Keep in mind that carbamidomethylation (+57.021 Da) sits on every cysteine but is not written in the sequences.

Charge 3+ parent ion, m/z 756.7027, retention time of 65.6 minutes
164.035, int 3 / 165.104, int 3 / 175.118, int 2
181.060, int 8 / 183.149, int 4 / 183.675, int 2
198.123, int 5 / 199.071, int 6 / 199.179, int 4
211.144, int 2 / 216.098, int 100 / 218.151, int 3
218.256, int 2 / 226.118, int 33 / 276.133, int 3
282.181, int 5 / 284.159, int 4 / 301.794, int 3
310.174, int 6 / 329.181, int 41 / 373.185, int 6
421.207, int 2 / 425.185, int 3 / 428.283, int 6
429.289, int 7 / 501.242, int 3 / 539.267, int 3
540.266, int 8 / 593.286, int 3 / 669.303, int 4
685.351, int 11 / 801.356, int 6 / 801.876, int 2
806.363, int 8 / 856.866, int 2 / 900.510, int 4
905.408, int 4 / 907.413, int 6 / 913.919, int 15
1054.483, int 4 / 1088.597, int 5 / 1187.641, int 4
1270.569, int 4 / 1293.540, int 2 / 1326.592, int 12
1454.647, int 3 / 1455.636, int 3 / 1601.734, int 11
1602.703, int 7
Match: SQIIPQFQGNTFTHETEYK (high)
Modified residues: none
Calculated monoisotopic mass: 2267.0859 Da
Error: +0.2 ppm
Intensity explained: 74%
Source protein: Nuclear protein MDM1 (Mdm1, Q9D067)
Protein's organism: Mus musculus
Observed mass: 2267.086 Da
Order not shown by the fragments: S1-Q2, P5-Q6, G9-T11, T16-E17, Y18-K19
Assignments: 183.149: int. IP-CO; 198.123: int. PQ-CO; 199.071: b2-NH3; 211.144: int. IP; 216.098: b2; 226.118: int. PQ; 276.133: int. QF; 310.174: y2; 329.181: b3; 373.185: int. PQF; 421.207: y3-H2O; 501.242: int. PQFQ; 540.266: y4; 669.303: y5; 801.356: y13++; 806.363: y6; 905.408: y15-NH3++; 907.413: y7; 913.919: y15++; 1054.483: y8; 1326.592: y11; 1454.647: y12; 1601.734: y13

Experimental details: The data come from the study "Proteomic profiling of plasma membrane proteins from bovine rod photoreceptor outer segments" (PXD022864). Species in the dataset: Bos taurus and Mus musculus. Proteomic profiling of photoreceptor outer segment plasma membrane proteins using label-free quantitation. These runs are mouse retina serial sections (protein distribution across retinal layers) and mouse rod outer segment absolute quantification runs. Recorded for this sample: material: retina serial section; section number: 2. Digestion enzyme: trypsin. Setup: Q Exactive HF, HCD.